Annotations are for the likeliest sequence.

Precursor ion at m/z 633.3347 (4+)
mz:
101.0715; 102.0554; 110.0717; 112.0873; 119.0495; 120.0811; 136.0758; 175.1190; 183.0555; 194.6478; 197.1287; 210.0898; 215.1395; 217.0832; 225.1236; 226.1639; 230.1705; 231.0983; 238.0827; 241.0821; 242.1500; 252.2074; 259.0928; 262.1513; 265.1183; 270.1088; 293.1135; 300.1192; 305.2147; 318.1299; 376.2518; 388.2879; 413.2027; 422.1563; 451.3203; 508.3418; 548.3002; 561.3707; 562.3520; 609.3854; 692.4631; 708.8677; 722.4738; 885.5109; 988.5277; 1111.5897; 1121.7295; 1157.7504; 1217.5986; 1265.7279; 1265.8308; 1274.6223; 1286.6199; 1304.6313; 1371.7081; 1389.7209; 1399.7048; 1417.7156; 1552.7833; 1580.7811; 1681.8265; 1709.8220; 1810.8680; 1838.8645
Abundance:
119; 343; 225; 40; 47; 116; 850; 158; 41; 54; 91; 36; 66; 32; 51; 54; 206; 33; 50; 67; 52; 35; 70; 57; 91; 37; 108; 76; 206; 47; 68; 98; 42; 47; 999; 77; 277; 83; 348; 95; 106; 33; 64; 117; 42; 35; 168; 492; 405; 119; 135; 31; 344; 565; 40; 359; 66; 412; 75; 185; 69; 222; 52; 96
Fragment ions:
451.3203,y1+ +K(+304.21)
226.1639,y1++
692.4631,y3+ +LQ
376.2518,b1+ +(+304.21)-A
548.3002,b3+ +GD
988.5277,b6+ +FHR
1217.5986,b8+ +ND
1304.6313,b9+ +S
1417.7156,b10+ +I
1580.7811,b11+ +Y
1709.8220,b12+ +E
1838.8645,b13+ +E
561.3707,y2-H2O+
562.3520,y2-NH3+
1286.6199,b9-H2O+
1399.7048,b10-H2O+
1389.7209,a10+
1552.7833,a11+
1681.8265,a12+
1810.8680,a13+
231.0983,EE-CO internal
241.0821,EE-H2O internal
242.1500,LQ internal
259.0928,EE internal
265.1183,YE-CO internal
293.1135,YE internal
422.1563,YEE internal
101.0715,Q immonium
102.0554,E immonium
110.0717,H immonium
112.0873,R-NH3 immonium
120.0811,F immonium
136.0758,Y immonium
305.2147,tag ion
Candidate peptides: {"(+304.21)-AGDFHRNDSIYEELQK(+304.21)": "99%"}
Elemental formula: C99[13C]14H174N26[15N]4O35 | Calculated mass: 2529.3109 Da | Precursor mass error: -0.5 ppm | Bonds covered: 10 of 15 | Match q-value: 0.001 | Species: Homo sapiens | Neutral mass: 2529.310 Da | Residues the ladder does not order: G2-D3, F4-R6, N7-D8, L14-Q15

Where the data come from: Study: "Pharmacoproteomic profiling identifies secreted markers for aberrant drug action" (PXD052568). The material is from Homo sapiens. The sample: strain: HepaRG. Digestion protease: trypsin.